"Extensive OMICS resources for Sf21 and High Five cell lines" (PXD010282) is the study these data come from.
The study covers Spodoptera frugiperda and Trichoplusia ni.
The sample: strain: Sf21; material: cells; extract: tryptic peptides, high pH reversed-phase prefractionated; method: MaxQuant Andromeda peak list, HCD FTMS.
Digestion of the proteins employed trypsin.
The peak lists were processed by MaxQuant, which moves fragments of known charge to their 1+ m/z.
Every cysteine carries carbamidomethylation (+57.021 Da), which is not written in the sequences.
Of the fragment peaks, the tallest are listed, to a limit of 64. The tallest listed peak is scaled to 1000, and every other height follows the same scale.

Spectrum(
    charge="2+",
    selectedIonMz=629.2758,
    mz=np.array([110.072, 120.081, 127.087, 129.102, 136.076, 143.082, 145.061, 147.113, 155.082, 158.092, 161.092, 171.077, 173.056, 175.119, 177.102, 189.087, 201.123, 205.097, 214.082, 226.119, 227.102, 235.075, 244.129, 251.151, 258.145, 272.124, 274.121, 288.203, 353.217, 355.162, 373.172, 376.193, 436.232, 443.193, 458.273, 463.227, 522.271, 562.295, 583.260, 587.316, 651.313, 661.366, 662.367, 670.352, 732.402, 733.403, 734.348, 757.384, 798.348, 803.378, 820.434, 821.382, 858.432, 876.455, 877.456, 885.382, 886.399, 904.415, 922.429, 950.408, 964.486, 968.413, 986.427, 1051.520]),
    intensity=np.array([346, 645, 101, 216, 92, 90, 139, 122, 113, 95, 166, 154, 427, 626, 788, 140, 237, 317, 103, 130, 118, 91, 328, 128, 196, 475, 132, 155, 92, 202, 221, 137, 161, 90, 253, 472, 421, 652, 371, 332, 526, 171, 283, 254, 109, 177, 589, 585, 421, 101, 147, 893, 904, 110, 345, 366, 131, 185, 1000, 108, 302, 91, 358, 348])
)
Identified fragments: 175.119: y1; 288.203: y2; 522.271: y4; 651.313: y5; 798.348: y6; 885.382: y7; 443.193: y7^2+; 986.427: y8; 173.056: b2; 272.124: b3; 373.172: b4; 158.092: y1-17; 458.273: y4-64; 587.316: y5-64; 734.348: y6-64; 821.382: y7-64; 922.429: y8-64; 968.413: y8-18; 355.162: b4-18; 145.061: a2; 244.129: a3; 258.145: int. GVT
Best match: DGVTSM(+15.99)ESM(+15.99)LR (confidence 99%)
Molecular formula: C48H84N14O21S2; Calculated mass: 1256.5377 Da; Precursor error: -0.5 ppm; Order not shown by the fragments: D1-G2, S8-M9